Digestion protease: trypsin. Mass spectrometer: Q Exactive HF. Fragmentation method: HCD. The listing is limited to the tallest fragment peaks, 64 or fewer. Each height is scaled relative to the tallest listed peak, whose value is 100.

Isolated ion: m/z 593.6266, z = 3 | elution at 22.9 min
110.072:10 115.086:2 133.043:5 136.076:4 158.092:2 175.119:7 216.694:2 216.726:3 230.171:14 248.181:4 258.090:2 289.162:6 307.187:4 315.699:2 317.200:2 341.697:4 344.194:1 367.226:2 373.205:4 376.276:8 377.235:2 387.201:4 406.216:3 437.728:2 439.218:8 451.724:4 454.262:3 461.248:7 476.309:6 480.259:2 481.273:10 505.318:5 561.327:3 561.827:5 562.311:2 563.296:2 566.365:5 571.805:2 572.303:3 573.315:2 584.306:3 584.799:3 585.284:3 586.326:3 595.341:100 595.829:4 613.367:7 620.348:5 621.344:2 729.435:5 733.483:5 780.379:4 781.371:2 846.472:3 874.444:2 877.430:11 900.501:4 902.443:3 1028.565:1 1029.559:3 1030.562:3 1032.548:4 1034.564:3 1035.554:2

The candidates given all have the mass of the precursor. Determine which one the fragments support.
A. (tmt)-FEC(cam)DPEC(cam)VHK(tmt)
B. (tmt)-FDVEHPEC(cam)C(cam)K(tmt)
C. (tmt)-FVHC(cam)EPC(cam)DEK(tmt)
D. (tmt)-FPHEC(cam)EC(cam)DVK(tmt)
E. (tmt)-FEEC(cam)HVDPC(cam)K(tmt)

Choice C, (tmt)-FVHC(cam)EPC(cam)DEK(tmt).

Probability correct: 0.99
Assigned peaks: 110.072 = immonium H, 133.043 = immonium C(cam), 230.171 = whole tag, 307.187 = b3^2, 376.276 = y1, 377.235 = b1, 387.201 = b4^2, 439.218 = y5^2, 451.724 = b5^2, 476.309 = b2, 505.318 = y2, 613.367 = b3, 620.348 = y3, 780.379 = y4, 874.444 = a5, 877.430 = y5, 902.443 = b5